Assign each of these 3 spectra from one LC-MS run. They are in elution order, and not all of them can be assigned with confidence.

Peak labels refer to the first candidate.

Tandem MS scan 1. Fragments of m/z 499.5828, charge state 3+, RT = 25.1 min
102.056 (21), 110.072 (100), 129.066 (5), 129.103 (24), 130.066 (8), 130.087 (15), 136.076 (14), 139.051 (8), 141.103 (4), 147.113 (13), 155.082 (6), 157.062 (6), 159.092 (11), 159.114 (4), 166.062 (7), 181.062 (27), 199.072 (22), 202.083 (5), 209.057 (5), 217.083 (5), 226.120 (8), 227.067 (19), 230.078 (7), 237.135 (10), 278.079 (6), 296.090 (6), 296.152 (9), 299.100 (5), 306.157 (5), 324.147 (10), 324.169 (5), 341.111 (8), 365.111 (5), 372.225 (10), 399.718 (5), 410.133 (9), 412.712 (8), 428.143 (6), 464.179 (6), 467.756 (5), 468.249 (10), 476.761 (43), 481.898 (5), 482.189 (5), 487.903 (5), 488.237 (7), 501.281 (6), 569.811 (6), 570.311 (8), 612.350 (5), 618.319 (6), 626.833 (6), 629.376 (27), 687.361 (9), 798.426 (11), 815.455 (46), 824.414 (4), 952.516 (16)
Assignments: y1+ +K = 147.113 | y3+ +PQ = 372.225 | y5+ +TR = 629.376 | y6+ +W = 815.455 | y7+ +H = 952.516 | y7++ = 476.761 | y9++ +SV = 569.811 | y10++ +N = 626.833 | y1-H2O+ = 129.103 | y1-NH3+ = 130.087 | y5-NH3+ = 612.350 | y6-NH3+ = 798.426 | y6-NH3++ = 399.718 | y7-H2O++ = 467.756 | y7-NH3++ = 468.249 | y10-NH3++ = 618.319 | b2-H2O+ = 227.067 | b3-H2O+ = 341.111 | b4-H2O+ = 428.143 | a1+ = 102.056 | a2+ = 217.083 | int. NS = 202.083 | int. PQ = 226.120 | int. DN = 230.078 | int. VH = 237.135 | int. HW-CO = 296.152 | int. SVH-H2O = 306.157 | int. HW = 324.147 | int. SVH = 324.169 | immonium H = 110.072 | immonium W = 159.092 | y9++ isotope = 570.311
Peptide: EDNSVHWTRPQK
Assignment confidence: very high, 99%
Could also be: -

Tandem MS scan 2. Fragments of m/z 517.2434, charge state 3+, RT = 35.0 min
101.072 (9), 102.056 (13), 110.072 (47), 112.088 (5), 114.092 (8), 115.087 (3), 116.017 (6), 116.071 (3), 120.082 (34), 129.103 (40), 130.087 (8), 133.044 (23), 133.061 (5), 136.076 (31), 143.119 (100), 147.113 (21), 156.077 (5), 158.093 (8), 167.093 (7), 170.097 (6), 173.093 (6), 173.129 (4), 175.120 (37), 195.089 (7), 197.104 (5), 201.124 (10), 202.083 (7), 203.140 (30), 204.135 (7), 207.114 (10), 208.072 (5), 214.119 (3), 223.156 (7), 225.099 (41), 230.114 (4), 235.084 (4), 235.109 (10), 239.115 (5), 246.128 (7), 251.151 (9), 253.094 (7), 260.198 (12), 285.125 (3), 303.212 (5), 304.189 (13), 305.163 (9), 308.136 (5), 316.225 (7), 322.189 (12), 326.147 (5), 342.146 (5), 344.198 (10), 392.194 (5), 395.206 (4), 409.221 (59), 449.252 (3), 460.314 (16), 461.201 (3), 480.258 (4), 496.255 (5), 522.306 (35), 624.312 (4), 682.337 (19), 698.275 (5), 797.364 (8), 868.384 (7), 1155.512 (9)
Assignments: y1+ +R = 175.120 | y2+ +F = 322.189 | y3+ +S = 409.221 | y4+ +L = 522.306 | y5+ +C(cam) = 682.337 | y6+ +D = 797.364 | y9+ +TQE = 1155.512 | b2+ +IS = 201.124 | b3+ +H(cam) = 395.206 | b4+ +T = 496.255 | b5+ +Q = 624.312 | b7+ +ED = 868.384 | y1-NH3+ = 158.093 | y2-NH3+ = 305.163 | y3-NH3+ = 392.194 | a2+ = 173.129 | immonium Q = 101.072 | immonium E = 102.056 | immonium H = 110.072 | immonium R-NH3 = 112.088 | immonium F = 120.082 | immonium C(cam) = 133.044
Peptide: ISH(cam)TQEDC(cam)LSFR
Assignment confidence: moderate, 65%
Could also be: (cam)-ISHTQEDC(cam)LSFR (very low, 20%)
The peaks do not settle the modification site.

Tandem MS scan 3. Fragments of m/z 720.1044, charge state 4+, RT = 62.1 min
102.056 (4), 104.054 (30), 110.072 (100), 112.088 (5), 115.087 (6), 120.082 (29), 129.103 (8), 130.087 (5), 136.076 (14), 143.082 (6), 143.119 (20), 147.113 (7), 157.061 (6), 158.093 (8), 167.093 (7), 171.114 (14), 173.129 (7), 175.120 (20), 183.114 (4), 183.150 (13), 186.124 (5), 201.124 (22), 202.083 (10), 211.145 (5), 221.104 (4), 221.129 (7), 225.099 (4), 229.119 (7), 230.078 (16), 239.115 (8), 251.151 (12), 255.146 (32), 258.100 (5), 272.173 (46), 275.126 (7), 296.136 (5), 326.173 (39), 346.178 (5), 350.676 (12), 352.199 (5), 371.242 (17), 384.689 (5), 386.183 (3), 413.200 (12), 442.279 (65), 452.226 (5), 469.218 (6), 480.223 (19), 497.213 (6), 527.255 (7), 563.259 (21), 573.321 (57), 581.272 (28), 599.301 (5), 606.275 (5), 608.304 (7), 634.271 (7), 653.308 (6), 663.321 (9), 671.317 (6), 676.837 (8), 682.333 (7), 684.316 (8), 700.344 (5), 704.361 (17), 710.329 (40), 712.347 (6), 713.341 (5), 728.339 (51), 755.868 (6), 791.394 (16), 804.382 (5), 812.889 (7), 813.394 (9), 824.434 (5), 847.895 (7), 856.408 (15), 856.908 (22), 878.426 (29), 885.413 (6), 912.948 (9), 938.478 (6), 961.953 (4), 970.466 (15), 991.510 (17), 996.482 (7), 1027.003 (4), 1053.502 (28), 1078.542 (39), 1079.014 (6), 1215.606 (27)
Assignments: y1+ +R = 175.120 | y2+ +P = 272.173 | y3+ +V = 371.242 | y3++ = 186.124 | y4+ +A = 442.279 | y5+ +M = 573.321 | y6+ +M = 704.361 | y7+ +S = 791.394 | y8+ +S = 878.426 | y9+ +L = 991.510 | y10+ +S = 1078.542 | y11+ +H = 1215.606 | y11++ = 608.304 | y12++ +H = 676.837 | y13++ +A = 712.347 | y14++ +S = 755.868 | y15++ +N = 812.889 | y16++ +S = 856.408 | y17++ +L = 912.948 | y18++ +D = 970.466 | y19++ +L = 1027.003 | b2+ +(cam)-GD = 230.078 | b4+ +IH = 480.223 | b5+ +T = 581.272 | b6+ +F = 728.339 | b7++ +P = 413.200 | b8+ +L = 938.478 | b9+ +D = 1053.502 | b9++ = 527.255 | y1-NH3+ = 158.093 | y2-NH3+ = 255.146 | y11-H2O++ = 599.301 | y15-NH3++ = 804.382 | y16-NH3++ = 847.895 | y18-NH3++ = 961.953 | b5-H2O+ = 563.259 | b6-H2O+ = 710.329 | b20-NH3++ = 1079.014 | a2+ = 202.083 | a4+ = 452.226 | a6+ = 700.344 | int. AV-CO = 143.119 | int. AV = 171.114 | int. LS-CO = 173.129 | int. LS-H2O = 183.114 | int. PL-CO = 183.150 | int. LS = 201.124 | int. PL = 211.145 | int. HT-H2O = 221.104 | int. HS = 225.099 | int. DI = 229.119 | int. HT = 239.115 | int. IH = 251.151 | int. HH = 275.126 | int. SAH = 296.136 | int. PLD = 326.173 | int. TFP = 346.178 | int. IHT = 352.199 | int. HTF = 386.183 | immonium M = 104.054 | immonium H = 110.072 | immonium R-NH3 = 112.088 | immonium F = 120.082 | y15++ isotope = 813.394 | y16++ isotope = 856.908
Peptide: (cam)-GDIHTFPLDLSNSAHHSLSSMMAVPR
Assignment confidence: moderate, 70%
Could also be: -

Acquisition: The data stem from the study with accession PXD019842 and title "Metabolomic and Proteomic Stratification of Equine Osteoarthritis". The origin of the sample is Equus caballus. Conditions of this sample: material: synovial fluid; extract: ProteoMiner depleted. Protease used: trypsin. For these measurements the instrument was Q Exactive.